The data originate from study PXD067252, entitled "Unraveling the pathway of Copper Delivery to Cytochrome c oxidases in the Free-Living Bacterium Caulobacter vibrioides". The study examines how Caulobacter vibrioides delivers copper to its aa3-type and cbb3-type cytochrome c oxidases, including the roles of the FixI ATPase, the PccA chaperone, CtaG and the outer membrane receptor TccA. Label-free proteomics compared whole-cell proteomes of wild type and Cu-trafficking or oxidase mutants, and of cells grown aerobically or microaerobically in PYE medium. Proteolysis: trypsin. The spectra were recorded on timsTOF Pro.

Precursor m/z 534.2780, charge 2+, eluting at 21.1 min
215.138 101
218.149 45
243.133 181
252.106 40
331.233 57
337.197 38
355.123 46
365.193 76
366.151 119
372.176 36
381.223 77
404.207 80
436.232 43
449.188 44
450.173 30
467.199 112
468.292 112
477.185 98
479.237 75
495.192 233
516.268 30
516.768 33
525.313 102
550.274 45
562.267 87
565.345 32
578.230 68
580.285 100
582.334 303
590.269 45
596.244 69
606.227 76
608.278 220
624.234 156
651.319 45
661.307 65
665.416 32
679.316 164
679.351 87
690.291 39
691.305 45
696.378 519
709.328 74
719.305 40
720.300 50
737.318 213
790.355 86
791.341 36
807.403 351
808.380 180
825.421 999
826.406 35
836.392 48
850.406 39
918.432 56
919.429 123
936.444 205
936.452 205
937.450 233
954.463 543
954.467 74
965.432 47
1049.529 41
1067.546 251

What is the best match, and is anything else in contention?
IEENGGHIAK
Assignment confidence: 99%

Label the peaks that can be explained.
  218.149 y2
  331.233 y3
  468.292 y4
  525.313 y5
  582.334 y6
  696.378 y7
  825.421 y8
  954.463 y9
  243.133 b2
  372.176 b3
  737.318 b7
  850.406 b8
  679.351 y7-NH3
  807.403 y8-H2O
  404.207 y8-H2O^2
  936.452 y9-H2O
  719.305 b7-H2O
  720.300 b7-NH3
  215.138 a2
  709.328 a7
  1067.546 precursor
  365.193 int. GGHI
  366.151 int. NGGH
  937.450 y9-H2O isotope

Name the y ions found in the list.
y2, y3, y4, y5, y6, y7, y8 and y9.

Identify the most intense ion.
You are looking at y8 at m/z 825.421, which corresponds to the last 8 residues (ENGGHIAK), charge 1+.

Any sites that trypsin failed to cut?
No, none.

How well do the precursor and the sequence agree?
The deviation from the calculated m/z of 534.2776 is +0.7 ppm.